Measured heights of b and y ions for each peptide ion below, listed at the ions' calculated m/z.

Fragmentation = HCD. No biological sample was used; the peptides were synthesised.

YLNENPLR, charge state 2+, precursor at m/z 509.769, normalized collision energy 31
• 175.119[5] <y1>
• 277.155[9] <b2>
• 385.256[12] <y3>
• 499.299[15] <y4>
• 628.341[11] <y5>
• 742.384[100] <y6>
• 855.468[20] <y7>

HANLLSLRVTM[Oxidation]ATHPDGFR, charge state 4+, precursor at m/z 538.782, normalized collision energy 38
• 175.119[22] <y1>
• 209.103[43] <b2>
• 296.148[25] <y5++>
• 322.187[2] <y2>
• 323.146[7] <b3>
• 364.677[5] <y6++>
• 379.209[69] <y3>
• 436.230[14] <b4>
• 453.269[2] <b8++>
• 494.236[25] <y4>
• 502.804[2] <b9++>
• 549.314[5] <b5>
• 553.327[6] <b10++>
• 591.289[100] <y5>
• 626.845[7] <b11++>
• 636.346[3] <b6>
• 662.364[3] <b12++>
• 728.347[11] <y6>
• 802.404[3] <y14++>
• 829.395[3] <y7>
• 858.946[2] <y15++>
• 900.432[2] <y8>

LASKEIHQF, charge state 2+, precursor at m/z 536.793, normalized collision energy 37
• 166.086[33] <y1>
• 185.128[76] <b2>
• 272.160[6] <b3>
• 294.145[38] <y2>
• 390.224[14] <b7++>
• 400.255[9] <b4>
• 401.216[15] <y6++>
• 431.204[100] <y3>
• 444.732[25] <y7++>
• 454.253[15] <b8++>
• 480.251[24] <y8++>
• 529.298[34] <b5>
• 544.288[27] <y4>
• 642.382[22] <b6>
• 673.330[42] <y5>
• 779.441[65] <b7>
• 801.425[22] <y6>
• 888.457[66] <y7>
• 959.495[29] <y8>

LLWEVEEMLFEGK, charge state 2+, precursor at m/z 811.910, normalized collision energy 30
• 147.113[4] <y1>
• 204.134[35] <y2>
• 227.175[31] <b2>
• 333.177[24] <y3>
• 413.255[17] <b3>
• 480.245[57] <y4>
• 542.297[24] <b4>
• 593.329[28] <y5>
• 641.366[5] <b5>
• 698.826[5] <y11++>
• 724.370[29] <y6>
• 770.408[2] <b6>
• 853.412[34] <y7>
• 899.451[4] <b7>
• 982.455[84] <y8>
• 1030.491[4] <b8>
• 1081.523[100] <y9>
• 1210.566[63] <y10>
• 1396.645[49] <y11>
• 1509.729[3] <y12>

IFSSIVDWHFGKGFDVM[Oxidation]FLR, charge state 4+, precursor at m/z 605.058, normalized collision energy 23
• 261.160[24] <b2>
• 348.192[1] <b3>
• 552.610[6] <y13+++>
• 590.952[1] <y14+++>
• 593.308[1] <y10++>
• 623.975[6] <y15+++>
• 661.670[6] <y16+++>
• 666.842[3] <y11++>
• 690.680[11] <y17+++>
• 719.691[100] <y18+++>
• 735.372[3] <y12++>
• 768.714[24] <y19+++>
• 828.411[3] <y13++>
• 885.925[6] <y14++>
• 935.459[8] <y15++>
• 992.001[3] <y16++>
• 1035.517[1] <y17++>